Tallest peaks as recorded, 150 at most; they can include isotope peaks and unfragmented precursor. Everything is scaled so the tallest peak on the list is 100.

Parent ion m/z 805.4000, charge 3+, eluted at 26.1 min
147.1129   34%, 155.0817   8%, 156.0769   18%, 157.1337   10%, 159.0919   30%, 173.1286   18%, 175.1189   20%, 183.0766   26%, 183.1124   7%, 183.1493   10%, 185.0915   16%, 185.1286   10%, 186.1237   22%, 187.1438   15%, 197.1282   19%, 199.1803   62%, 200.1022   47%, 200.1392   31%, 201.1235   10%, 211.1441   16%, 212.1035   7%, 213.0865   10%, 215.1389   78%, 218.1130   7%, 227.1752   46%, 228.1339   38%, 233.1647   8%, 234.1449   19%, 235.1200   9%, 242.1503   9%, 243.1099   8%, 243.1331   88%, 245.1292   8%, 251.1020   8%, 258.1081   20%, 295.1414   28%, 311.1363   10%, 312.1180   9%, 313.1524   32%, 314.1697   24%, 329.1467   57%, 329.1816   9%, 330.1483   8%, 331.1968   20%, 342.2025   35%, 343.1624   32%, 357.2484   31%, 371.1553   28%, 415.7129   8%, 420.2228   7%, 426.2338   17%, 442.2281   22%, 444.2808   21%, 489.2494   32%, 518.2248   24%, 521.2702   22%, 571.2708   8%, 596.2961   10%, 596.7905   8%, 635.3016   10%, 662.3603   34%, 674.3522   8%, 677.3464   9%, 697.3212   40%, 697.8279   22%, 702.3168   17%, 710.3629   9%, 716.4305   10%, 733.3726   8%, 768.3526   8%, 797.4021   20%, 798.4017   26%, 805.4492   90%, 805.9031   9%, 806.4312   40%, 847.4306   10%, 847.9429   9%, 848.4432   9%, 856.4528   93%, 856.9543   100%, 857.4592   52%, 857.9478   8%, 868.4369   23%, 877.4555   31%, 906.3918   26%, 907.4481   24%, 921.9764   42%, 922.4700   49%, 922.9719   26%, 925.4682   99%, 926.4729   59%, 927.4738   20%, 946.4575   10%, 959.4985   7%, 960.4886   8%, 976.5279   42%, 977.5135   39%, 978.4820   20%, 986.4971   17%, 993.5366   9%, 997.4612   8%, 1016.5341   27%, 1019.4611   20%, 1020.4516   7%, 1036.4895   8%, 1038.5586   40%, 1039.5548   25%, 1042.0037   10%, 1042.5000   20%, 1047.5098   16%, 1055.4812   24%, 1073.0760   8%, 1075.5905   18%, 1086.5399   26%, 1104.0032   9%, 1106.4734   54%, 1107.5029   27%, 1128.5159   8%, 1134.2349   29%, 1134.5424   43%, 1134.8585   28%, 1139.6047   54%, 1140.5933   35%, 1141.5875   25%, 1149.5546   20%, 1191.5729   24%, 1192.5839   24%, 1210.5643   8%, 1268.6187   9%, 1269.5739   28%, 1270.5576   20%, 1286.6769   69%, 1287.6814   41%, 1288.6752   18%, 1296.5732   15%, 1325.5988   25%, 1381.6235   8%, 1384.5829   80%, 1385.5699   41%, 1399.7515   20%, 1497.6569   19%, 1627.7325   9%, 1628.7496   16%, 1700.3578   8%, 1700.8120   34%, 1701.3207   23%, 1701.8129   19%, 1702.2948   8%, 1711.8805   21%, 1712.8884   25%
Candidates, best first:
#1 LEAQEMPSQLFTLGASEHSPLK picked at isotope +1, 60%
#2 LEAQ[Deamidated]EMPSQLFTLGASEHSPLK, 25%
Source protein: Nectin-2 (NECTIN2, Q92692)
Protein positions: 415-436
Organism: Homo sapiens
Assigned peaks for the first candidate: 856.9543 y_16^2+i; 925.4682 y_9; 856.4528 y_16^2; 243.1331 b_2; 215.1389 a_2; 1286.6769 y_12; 926.4729 y_9+i; 329.1467 int(EAQ); 1139.6047 y_11; 857.4592 y_16^2+2i; 922.4700 y_17^2+i; 921.9764 y_17^2; 1287.6814 y_12+i; 1038.5586 y_10; 147.1129 y_1; 313.1524 int(PSQ); 357.2484 y_3; 295.1414 int(PSQ-H2O); 798.4017 y_7+i; 922.9719 y_17^2+2i; 1039.5548 y_10+i; 1712.8884 y_16+i; 314.1697 b_3; 907.4481 y_9-H2O; 868.4369 y_8; 442.2281 b_4; 444.2808 y_4; 1711.8805 y_16; 797.4021 y_7; 927.4738 y_9+2i; 1399.7515 y_13; 1042.5000 y_19-NH3^2+i; 1288.6752 y_12+2i; 986.4971 y_18^2; 426.2338 int(PSQL); 702.3168 b_6; 311.1363 int(EAQ-H2O); 847.4306 y_16-H2O^2; 1042.0037 y_19-NH3^2; 329.1816 int(SQL); 847.9429 y_16-NH3^2; 242.1503 int(LGA); 848.4432 y_16-NH3^2+i; 674.3522 int(PSQLFT); 571.2708 b_5; 330.1483 int(EAQ)+i; 1020.4516 b_19-NH3^2

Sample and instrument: The sample under study is from Homo sapiens. The digesting enzyme was trypsin. Fragmentation by HCD.